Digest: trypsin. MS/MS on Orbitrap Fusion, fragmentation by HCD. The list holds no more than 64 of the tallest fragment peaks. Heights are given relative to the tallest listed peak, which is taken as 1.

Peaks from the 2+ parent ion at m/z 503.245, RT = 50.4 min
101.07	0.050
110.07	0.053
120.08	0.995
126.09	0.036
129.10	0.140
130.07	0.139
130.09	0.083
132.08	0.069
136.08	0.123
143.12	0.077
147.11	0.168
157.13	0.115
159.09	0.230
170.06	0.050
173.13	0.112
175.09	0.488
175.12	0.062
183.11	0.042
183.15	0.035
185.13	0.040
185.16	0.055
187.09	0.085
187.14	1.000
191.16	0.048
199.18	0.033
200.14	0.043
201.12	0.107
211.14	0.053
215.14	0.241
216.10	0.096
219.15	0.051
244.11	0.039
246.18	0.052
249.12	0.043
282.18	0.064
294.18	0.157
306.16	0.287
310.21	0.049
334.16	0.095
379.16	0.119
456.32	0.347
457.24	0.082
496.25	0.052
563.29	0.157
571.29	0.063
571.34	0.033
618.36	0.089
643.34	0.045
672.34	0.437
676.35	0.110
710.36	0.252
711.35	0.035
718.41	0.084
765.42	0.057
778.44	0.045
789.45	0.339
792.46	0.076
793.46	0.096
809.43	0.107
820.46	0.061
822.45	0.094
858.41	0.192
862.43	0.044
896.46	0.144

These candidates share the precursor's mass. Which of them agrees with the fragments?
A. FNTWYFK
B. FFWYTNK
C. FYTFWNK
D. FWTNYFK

Candidate D: FWTNYFK. Matched fragment ions of the b and y series: 4 for A, 3 for B, 2 for C and 7 for D.

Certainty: firm, 99%
Fragment ions:
120.08: imm. F
129.10: y1-H2O
130.09: y1-NH3
136.08: imm. Y
147.11: y1
159.09: imm. W
294.18: y2
306.16: a2
334.16: b2
379.16: internal TNY
457.24: y3
571.29: y4
672.34: y5
858.41: y6
Probably co-isolated: TLAFDPLVK (2+), giving b2 215.14, y2 246.18, y4 456.32, y5 571.34, y6 718.41, y7 789.45